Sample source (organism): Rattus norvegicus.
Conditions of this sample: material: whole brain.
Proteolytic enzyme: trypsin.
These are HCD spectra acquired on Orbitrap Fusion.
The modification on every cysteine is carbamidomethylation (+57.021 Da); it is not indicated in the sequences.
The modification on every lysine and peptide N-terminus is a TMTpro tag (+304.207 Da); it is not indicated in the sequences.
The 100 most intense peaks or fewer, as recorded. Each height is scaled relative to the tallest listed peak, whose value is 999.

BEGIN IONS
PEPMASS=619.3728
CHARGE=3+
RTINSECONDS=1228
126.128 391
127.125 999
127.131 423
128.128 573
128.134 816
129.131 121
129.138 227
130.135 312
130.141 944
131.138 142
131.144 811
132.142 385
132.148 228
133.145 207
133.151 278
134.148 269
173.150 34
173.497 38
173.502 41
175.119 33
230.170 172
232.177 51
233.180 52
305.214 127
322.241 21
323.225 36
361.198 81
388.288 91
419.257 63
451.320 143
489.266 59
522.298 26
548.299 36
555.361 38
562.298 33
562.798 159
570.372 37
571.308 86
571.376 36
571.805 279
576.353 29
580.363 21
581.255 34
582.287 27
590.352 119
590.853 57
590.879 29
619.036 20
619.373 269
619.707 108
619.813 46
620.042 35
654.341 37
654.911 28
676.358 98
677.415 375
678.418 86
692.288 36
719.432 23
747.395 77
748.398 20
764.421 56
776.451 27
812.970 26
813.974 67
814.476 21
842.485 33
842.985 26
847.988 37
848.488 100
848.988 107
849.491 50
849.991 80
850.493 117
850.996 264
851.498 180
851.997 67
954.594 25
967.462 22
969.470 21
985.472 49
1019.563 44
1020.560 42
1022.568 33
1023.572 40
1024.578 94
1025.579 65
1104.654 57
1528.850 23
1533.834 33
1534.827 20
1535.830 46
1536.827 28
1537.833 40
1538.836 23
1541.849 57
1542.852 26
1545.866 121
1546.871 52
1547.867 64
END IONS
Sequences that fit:
  NEQAKPEK (99%)
Calculated monoisotopic mass: 1855.0985 Da; Mass error: -1.0 ppm; Intensity explained: 70%; Bond coverage: 7 of 7; Source protein: RING-type E3 ubiquitin transferase (Pja1, A0A8I6AEG5); Organism: Rattus norvegicus; Measured neutral mass: 1855.097 Da; Order taken from the database: none
Matched peaks: 451.32 [y(1)] | 580.36 [y(2)] | 677.42 [y(3)] | 555.36 [y(4)^2] | 590.88 [y(5)^2] | 654.91 [y(6)^2] | 719.43 [y(7)^2] | 419.26 [b(1)] | 548.30 [b(2)] | 676.36 [b(3)] | 747.40 [b(4)] | 590.35 [b(5)^2] | 619.37 [precursor^3] | 305.21 [intact tag] | 126.13 [reporter ion] | 127.13 [reporter ion] | 127.13 [reporter ion] | 128.13 [reporter ion] | 128.13 [reporter ion] | 129.13 [reporter ion] | 129.14 [reporter ion] | 130.14 [reporter ion] | 130.14 [reporter ion] | 131.14 [reporter ion] | 131.14 [reporter ion] | 132.14 [reporter ion] | 132.15 [reporter ion] | 133.15 [reporter ion] | 133.15 [reporter ion] | 134.15 [reporter ion] | 590.85 [b(5)^2 13C] | 619.71 [precursor^3 13C] | 620.04 [precursor^3 13C2] | 678.42 [y(3) 13C] | 748.40 [b(4) 13C]